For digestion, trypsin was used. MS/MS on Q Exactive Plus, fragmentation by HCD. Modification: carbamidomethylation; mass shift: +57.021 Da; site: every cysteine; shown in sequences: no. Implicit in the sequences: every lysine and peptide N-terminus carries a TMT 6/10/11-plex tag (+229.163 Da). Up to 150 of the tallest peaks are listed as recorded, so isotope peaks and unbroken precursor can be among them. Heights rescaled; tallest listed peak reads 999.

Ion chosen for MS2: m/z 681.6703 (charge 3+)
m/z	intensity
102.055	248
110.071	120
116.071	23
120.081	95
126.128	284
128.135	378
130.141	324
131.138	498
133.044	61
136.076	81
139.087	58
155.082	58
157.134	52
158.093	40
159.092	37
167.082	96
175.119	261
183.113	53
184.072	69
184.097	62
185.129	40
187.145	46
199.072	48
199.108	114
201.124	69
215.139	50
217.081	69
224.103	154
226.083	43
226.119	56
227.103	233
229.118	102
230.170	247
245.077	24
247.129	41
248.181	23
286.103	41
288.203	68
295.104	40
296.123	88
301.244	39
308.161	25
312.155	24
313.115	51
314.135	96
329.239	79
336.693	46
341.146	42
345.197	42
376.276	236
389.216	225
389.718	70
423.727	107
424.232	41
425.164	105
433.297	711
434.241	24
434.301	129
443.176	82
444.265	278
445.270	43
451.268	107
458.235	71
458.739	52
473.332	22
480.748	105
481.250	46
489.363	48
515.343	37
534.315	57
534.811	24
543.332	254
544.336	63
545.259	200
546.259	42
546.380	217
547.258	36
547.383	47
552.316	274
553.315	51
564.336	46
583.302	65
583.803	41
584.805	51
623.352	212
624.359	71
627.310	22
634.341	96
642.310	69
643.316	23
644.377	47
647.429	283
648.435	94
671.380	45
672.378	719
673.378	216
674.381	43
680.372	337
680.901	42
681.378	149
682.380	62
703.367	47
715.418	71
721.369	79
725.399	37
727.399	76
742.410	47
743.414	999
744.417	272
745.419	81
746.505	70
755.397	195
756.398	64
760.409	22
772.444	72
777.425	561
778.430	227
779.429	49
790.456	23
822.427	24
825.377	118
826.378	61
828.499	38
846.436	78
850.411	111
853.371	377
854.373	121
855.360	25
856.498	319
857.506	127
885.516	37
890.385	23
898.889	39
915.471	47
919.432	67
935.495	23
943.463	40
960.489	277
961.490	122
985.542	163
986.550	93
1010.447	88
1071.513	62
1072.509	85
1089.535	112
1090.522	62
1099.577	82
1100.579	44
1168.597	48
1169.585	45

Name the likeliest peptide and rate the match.
VDVEALENS(ph)PGATYIR
Confidence in the match: high, 99%

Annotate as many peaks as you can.
102.055 → immonium E
126.128 → reporter ion
128.135 → reporter ion
130.141 → reporter ion
131.138 → reporter ion
136.076 → immonium Y
155.082 → int(PG)
157.134 → int(AL-CO)
158.093 → y1-NH3+
175.119 → y1+
185.129 → int(AL)
201.124 → int(VE-CO)
226.119 → int(PGA)
229.118 → int(VE)
230.170 → whole tag
288.203 → y2+
301.244 → a1+
329.239 → b1+
389.216 → y7++
389.718 → y7++ isotope
423.727 → y8-H3PO4++
424.232 → y8-H3PO4++ isotope
434.241 → y3-NH3+
444.265 → b2+
445.270 → b2+ isotope
451.268 → y3+
480.748 → y9-H3PO4++
481.250 → y9-H3PO4++ isotope
515.343 → a3+
543.332 → b3+
544.336 → b3+ isotope
552.316 → y4+
553.315 → y4+ isotope
623.352 → y5+
624.359 → y5+ isotope
672.378 → b4+
673.378 → b4+ isotope
674.381 → b4+ 2nd isotope
715.418 → a5+
725.399 → b5-H2O+
743.414 → b5+
744.417 → b5+ isotope
745.419 → b5+ 2nd isotope
777.425 → y7+
778.430 → y7+ isotope
779.429 → y7+ 2nd isotope
828.499 → a6+
856.498 → b6+
857.506 → b6+ isotope
960.489 → y9-H3PO4+
961.490 → y9-H3PO4+ isotope
985.542 → b7+
986.550 → b7+ isotope
1089.535 → y10-H3PO4+
1099.577 → b8+
1100.579 → b8+ isotope
1168.597 → b9-H3PO4+

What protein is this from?
Signal recognition particle subunit SRP72 (Srp72, F8VQC1), residues 516 to 531.

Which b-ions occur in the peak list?
b1, b2, b3, b4, b5, b6, b7 and b8.